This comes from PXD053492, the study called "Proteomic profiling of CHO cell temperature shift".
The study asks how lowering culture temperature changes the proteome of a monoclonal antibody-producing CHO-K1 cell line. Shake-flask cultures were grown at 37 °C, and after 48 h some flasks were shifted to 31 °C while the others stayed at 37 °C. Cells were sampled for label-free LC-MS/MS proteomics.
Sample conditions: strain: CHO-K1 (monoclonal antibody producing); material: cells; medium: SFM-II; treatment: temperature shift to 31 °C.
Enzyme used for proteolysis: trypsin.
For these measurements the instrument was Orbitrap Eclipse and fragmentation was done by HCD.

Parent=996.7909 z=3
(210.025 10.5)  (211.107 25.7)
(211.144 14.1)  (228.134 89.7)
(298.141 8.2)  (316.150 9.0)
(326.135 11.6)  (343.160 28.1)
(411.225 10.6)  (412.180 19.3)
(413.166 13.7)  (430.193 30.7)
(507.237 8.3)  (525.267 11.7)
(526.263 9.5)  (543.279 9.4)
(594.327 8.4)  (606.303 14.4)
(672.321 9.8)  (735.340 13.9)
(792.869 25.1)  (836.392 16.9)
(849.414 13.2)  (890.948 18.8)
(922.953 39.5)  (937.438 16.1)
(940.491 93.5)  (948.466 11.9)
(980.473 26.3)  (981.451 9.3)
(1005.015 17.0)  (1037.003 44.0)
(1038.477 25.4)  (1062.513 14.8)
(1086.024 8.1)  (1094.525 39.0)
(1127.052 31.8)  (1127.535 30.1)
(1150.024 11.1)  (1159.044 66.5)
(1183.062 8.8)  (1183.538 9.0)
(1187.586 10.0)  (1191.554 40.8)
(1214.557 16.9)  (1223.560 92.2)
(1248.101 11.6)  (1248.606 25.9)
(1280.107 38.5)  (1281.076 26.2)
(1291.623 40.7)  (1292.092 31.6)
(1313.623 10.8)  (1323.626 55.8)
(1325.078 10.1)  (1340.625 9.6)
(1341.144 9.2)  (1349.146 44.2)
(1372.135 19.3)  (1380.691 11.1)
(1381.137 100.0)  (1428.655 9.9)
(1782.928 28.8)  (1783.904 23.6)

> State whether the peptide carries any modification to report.
Yes. What should be reported: oxidation on M23.

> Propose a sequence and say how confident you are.
NLDSLEEDLDFLRDQFTTTEVNM[+15.9949]AR, very likely, 90%

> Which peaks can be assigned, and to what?
507.237 [y4], 606.303 [y5], 735.340 [y6], 836.392 [y7], 937.438 [y8], 1038.477 [y9], 1313.623 [y11], 1428.655 [y12], 792.869 [y13^2+], 849.414 [y14^2+], 922.953 [y15^2+], 980.473 [y16^2+], 1037.003 [y17^2+], 1094.525 [y18^2+], 1159.044 [y19^2+], 1223.560 [y20^2+], 1280.107 [y21^2+], 1323.626 [y22^2+], 1381.137 [y23^2+], 228.134 [b2], 343.160 [b3], 430.193 [b4], 543.279 [b5], 672.321 [b6], 1127.535 [b19^2+], 1372.135 [b23^2+], 890.948 [y15-CH4SO^2+], 948.466 [y16-CH4SO^2+], 1005.015 [y17-CH4SO^2+], 1086.024 [y18-NH3^2+], 1127.052 [y19-CH4SO^2+], 1150.024 [y19-H2O^2+], 1214.557 [y20-H2O^2+], 1248.101 [y21-CH4SO^2+], 1291.623 [y22-CH4SO^2+], 1349.146 [y23-CH4SO^2+], 211.107 [b2-NH3], 326.135 [b3-NH3], 412.180 [b4-H2O], 413.166 [b4-NH3], 525.267 [b5-H2O], 1183.062 [b20-H2O^2+], 1183.538 [b20-NH3^2+], 298.141 [int LDS-H2O], 316.150 [int LDS], 1248.606 [y21-CH4SO^2+ 13C]

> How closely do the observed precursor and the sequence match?
Theoretical m/z = 996.8012, thus error = -10.4 ppm.

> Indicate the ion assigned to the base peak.
Ion y23^2+ is the peak at m/z 1381.137: the last 23 residues (DSLEEDLDFLRDQFTTTEVNMAR), charge 2+.